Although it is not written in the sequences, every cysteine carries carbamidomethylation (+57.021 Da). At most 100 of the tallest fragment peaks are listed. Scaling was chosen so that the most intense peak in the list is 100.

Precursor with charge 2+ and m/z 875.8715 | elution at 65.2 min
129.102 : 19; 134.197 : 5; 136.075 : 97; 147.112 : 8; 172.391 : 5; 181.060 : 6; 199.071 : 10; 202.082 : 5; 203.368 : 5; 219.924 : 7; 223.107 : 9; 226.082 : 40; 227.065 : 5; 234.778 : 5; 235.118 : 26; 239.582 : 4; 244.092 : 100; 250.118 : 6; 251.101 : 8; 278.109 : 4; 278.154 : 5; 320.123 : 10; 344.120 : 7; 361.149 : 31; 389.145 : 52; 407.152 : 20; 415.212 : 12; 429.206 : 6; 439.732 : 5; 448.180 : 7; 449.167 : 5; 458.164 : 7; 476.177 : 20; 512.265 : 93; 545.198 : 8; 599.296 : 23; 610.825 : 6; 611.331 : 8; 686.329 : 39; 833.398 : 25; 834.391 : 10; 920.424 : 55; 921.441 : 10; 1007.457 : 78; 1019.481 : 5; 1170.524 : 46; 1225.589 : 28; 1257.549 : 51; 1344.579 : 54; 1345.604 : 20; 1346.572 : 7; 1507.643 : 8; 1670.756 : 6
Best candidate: ENYSSYSSFSSPHMK (confidence 0.99)
PTMs: none; Bonds covered: 13 of 14; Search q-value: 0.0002; Order not fixed by the main ion series: E1-N2
Labelled peaks: 147.112 y_1, 278.154 y_2, 415.212 y_3, 512.265 y_4, 599.296 y_5, 686.329 y_6, 833.398 y_7, 920.424 y_8, 1007.457 y_9, 1170.524 y_10, 1257.549 y_11, 1344.579 y_12, 1507.643 y_13, 244.092 b_2, 407.152 b_3, 129.102 y_1-H2O, 226.082 b_2-H2O, 227.065 b_2-NH3, 389.145 b_3-H2O, 476.177 b_4-H2O, 223.107 internal-YS-CO, 235.118 internal-PH, 251.101 internal-YS, 136.075 imm. Y

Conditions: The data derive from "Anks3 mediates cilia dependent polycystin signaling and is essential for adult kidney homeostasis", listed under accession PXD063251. Sample origin: Mus musculus. Experimental condition: strain: Pkd1 flox/flox; Pax8rtTA; TetOCre; material: primary kidney cell culture; extract: anti-Anks3 immunoprecipitate, 75 kDa gel band. Digest: trypsin. The data come from Q Exactive Plus.